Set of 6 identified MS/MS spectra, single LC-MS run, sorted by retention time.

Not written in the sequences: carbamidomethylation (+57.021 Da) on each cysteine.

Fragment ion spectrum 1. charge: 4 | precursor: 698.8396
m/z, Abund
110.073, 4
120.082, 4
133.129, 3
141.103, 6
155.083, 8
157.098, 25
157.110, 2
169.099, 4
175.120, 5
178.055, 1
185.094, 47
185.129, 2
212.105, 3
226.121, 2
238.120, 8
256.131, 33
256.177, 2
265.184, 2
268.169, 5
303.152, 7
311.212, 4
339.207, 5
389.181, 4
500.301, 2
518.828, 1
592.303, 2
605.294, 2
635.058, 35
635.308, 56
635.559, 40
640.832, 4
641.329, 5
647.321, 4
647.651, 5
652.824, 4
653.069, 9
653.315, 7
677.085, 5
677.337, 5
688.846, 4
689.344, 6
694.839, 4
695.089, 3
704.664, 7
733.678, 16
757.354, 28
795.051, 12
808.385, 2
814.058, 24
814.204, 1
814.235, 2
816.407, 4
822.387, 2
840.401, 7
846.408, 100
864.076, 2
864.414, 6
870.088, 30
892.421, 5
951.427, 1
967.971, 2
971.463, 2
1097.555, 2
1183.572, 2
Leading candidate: SPAPGLASGDRPPSVSSVHSEGDCNRR, highly likely, 90%
Assigned peaks: 110.073 is Imm-H; 141.103 is internal PA-CO; 155.083 is internal PG; 157.098 is a2; 157.110 is y1-H2O; 169.099 is internal PA; 175.120 is y1; 185.094 is b2; 185.129 is internal LA; 226.121 is internal APG; 238.120 is b3-H2O; 256.131 is b3; 268.169 is internal PGL; 303.152 is y4(2+); 339.207 is internal APGL; 389.181 is y6(2+); 605.294 is y4; 635.058 is y24(4+); 635.308 is y24(4+) iso1; 635.559 is y24(4+) iso2; 647.321 is y17(3+); 647.651 is y17(3+) iso1; 677.085 is y26(4+); 677.337 is y26(4+) iso1; 704.664 is y19(3+); 733.678 is y20(3+); 757.354 is y21(3+); 795.051 is y22(3+); 814.058 is y23(3+); 846.408 is y24(3+); 870.088 is y25(3+); 892.421 is y16(2+); 1183.572 is y22-NH3(2+)

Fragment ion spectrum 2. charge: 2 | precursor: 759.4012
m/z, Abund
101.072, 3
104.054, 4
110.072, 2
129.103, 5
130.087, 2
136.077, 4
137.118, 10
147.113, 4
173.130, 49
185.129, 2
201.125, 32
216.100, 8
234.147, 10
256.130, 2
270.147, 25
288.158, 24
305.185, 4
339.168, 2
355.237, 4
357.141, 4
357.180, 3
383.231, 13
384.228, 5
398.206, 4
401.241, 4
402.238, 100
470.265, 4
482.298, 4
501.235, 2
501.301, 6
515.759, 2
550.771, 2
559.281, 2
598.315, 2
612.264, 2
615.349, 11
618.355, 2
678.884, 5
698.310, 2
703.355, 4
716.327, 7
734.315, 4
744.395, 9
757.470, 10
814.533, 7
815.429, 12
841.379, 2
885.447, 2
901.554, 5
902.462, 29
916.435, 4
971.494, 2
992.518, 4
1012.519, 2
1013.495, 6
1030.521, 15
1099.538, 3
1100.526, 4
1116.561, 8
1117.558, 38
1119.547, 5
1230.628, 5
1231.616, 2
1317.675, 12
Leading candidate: SISLSQSAENVPASK, almost certain, 99%
Assigned peaks: 101.072 is Imm-Q; 129.103 is y1-H2O; 130.087 is y1-NH3; 147.113 is y1; 173.130 is a2; 201.125 is b2; 216.100 is internal SQ; 234.147 is y2; 256.130 is internal PAS; 270.147 is b3-H2O; 288.158 is b3; 305.185 is y3; 383.231 is b4-H2O; 384.228 is y4-H2O; 401.241 is b4; 402.238 is y4; 470.265 is b5-H2O; 501.301 is y5; 515.759 is y10(2+); 550.771 is y11-NH3(2+); 559.281 is y11(2+); 598.315 is b6-H2O; 615.349 is y6; 744.395 is y7; 815.429 is y8; 885.447 is b9-H2O; 902.462 is y9; 1012.519 is y10-H2O; 1013.495 is y10-NH3; 1030.521 is y10; 1099.538 is b11-NH3; 1100.526 is y11-NH3; 1116.561 is b11; 1117.558 is y11; 1230.628 is y12; 1317.675 is y13

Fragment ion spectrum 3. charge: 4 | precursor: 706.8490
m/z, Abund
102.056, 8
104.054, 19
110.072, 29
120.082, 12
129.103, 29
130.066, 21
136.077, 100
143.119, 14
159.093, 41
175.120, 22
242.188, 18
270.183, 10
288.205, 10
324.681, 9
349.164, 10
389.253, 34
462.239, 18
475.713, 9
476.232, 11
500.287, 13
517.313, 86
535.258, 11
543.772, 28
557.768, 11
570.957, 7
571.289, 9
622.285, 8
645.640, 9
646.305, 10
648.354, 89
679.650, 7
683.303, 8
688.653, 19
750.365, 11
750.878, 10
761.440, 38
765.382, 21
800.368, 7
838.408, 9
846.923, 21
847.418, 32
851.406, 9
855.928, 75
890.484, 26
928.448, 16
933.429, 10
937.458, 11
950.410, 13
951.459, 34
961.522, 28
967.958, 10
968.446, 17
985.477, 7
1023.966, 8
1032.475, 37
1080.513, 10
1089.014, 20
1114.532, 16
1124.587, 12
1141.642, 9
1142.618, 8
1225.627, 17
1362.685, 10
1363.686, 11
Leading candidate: KKETYDWYPNHHTYAELMQTLR, almost certain, 99%
Assigned peaks: 102.056 is Imm-E; 104.054 is Imm-M; 110.072 is Imm-H; 129.103 is b2(2+); 136.077 is Imm-Y; 159.093 is Imm-W; 175.120 is y1; 288.205 is y2; 324.681 is y5(2+); 349.164 is internal PNH; 389.253 is y3; 476.232 is b7(2+); 500.287 is y4-NH3; 517.313 is y4; 557.768 is b8(2+); 570.957 is y14(3+); 571.289 is y14(3+) iso1; 645.640 is b15(3+); 648.354 is y5; 688.653 is b16(3+); 761.440 is y6; 765.382 is b6; 800.368 is b12(2+); 846.923 is y14-H2O(2+); 847.418 is y14-NH3(2+); 855.928 is y14(2+); 890.484 is y7; 928.448 is y15-H2O(2+); 937.458 is y15(2+); 951.459 is b7; 961.522 is y8; 967.958 is b15(2+); 1023.966 is b16-NH3(2+); 1032.475 is b16(2+); 1080.513 is b17-NH3(2+); 1089.014 is b17(2+); 1114.532 is b8; 1124.587 is y9; 1225.627 is y10; 1362.685 is y11; 1363.686 is y11 iso1

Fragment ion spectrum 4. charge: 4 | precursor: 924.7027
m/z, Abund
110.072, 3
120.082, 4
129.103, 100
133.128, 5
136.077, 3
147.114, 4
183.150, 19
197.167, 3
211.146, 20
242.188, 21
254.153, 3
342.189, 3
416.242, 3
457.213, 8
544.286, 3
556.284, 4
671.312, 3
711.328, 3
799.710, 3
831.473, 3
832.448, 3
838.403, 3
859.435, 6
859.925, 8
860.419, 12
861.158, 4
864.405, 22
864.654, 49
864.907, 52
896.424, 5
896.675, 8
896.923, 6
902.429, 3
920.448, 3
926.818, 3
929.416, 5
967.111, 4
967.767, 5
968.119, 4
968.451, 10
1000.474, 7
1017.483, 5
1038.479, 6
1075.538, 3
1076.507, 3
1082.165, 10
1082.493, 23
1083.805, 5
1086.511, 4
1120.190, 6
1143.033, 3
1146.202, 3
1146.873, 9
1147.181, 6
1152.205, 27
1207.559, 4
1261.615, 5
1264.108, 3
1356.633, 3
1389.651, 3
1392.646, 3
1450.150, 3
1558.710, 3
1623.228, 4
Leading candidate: LKPLMDVDEEIQNHVMEENGIGEEDERTQGIK, highly likely, 90%
Assigned peaks: 110.072 is Imm-H; 129.103 is y1-H2O; 147.114 is y1; 242.188 is b2; 416.242 is y7(2+); 831.473 is y7; 864.405 is y30(4+); 864.654 is y30(4+) iso1; 864.907 is y30(4+) iso2; 896.424 is y31(4+); 896.675 is y31(4+) iso1; 896.923 is y31(4+) iso2; 902.429 is y16(2+); 920.448 is precursor-NH3(4+); 967.111 is y25(3+); 1017.483 is y18(2+); 1038.479 is y27(3+); 1075.538 is y9; 1082.165 is y28(3+); 1082.493 is y28(3+) iso1; 1143.033 is y20(2+); 1146.202 is b30(3+); 1152.205 is y30(3+); 1261.615 is y11; 1392.646 is y24(2+); 1450.150 is y25(2+)

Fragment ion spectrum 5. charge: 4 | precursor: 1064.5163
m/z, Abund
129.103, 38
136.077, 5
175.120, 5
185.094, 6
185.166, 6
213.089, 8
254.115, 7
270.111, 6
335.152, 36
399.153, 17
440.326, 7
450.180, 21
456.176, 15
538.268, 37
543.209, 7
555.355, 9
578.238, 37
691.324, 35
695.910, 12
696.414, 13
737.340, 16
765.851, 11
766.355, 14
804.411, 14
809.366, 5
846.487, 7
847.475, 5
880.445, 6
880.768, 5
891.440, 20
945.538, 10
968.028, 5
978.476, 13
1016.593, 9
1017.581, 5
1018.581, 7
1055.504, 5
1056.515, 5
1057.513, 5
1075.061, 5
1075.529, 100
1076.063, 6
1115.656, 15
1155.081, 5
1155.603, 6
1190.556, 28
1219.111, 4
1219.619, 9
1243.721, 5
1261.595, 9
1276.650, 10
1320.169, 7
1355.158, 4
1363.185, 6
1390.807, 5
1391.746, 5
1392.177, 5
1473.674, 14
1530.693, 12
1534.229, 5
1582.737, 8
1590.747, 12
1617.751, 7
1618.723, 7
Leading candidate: VLKVDGAYVAVKFPGTSSNTNCQNSSGPDADPSSLLQDCR, almost certain, 99%
Assigned peaks: 136.077 is Imm-Y; 175.120 is y1; 185.094 is internal PS; 185.166 is a2; 213.089 is internal PD; 270.111 is internal GPD; 335.152 is y2; 399.153 is internal PDAD; 440.326 is b4; 450.180 is y3; 538.268 is y9(2+); 555.355 is b5; 578.238 is y4; 691.324 is y5; 695.910 is b13(2+); 696.414 is b13(2+) iso1; 737.340 is y13(2+); 765.851 is y14(2+); 766.355 is y14(2+) iso1; 804.411 is y6; 809.366 is y15(2+); 846.487 is b8; 891.440 is y7; 945.538 is b9; 978.476 is y8; 1016.593 is b10; 1057.513 is y9-H2O; 1075.529 is y9; 1115.656 is b11; 1155.081 is b22(2+); 1190.556 is y10; 1219.111 is b23(2+); 1219.619 is b23(2+) iso1; 1261.595 is y11; 1363.185 is b26(2+); 1390.807 is b13; 1473.674 is y13; 1530.693 is y14; 1590.747 is b31(2+)

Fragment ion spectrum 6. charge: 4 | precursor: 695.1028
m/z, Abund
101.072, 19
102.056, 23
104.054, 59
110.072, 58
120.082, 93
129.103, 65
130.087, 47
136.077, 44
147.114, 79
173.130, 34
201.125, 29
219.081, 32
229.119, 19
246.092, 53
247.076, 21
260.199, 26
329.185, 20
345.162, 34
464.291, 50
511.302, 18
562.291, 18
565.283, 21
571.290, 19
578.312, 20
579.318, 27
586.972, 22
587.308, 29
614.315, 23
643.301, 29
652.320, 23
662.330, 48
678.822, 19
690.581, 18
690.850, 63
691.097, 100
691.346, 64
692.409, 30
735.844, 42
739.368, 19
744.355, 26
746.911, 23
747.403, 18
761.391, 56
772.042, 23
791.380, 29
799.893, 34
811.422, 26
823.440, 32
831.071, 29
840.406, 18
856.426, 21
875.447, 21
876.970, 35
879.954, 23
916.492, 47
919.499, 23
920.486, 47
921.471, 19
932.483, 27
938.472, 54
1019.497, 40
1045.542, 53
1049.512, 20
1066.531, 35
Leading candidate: NDRYIVNGSHEANKLQDMLDGFIK, almost certain, 99%
Assigned peaks: 101.072 is Imm-Q; 102.056 is Imm-E; 104.054 is Imm-M; 110.072 is Imm-H; 120.082 is Imm-F; 129.103 is y1-H2O; 130.087 is y1-NH3; 136.077 is Imm-Y; 147.114 is y1; 201.125 is internal LD-CO; 219.081 is internal DM-CO; 229.119 is internal LD; 247.076 is internal DM; 260.199 is y2; 464.291 is y4; 562.291 is y5-NH3; 571.290 is b15(3+); 579.318 is y5; 586.972 is y15(3+); 587.308 is y15(3+) iso1; 643.301 is b11(2+); 652.320 is b17(3+); 662.330 is b5; 678.822 is b12(2+); 690.850 is precursor-NH3(4+); 691.097 is precursor-NH3(4+) iso1; 691.346 is precursor-NH3(4+) iso2; 692.409 is y6; 735.844 is b13(2+); 746.911 is y13(2+); 761.391 is b6; 772.042 is b20(3+); 791.380 is b14-NH3(2+); 799.893 is b14(2+); 811.422 is y14(2+); 823.440 is y7; 856.426 is b15(2+); 875.447 is b7; 879.954 is y15(2+); 938.472 is y8; 1019.497 is b9; 1049.512 is y9-NH3; 1066.531 is y9

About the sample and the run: Sample from Homo sapiens. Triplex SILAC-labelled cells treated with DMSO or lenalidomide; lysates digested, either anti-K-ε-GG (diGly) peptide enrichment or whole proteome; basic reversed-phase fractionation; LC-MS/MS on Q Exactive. The digest was prepared with trypsin. How were the ions fragmented? By HCD.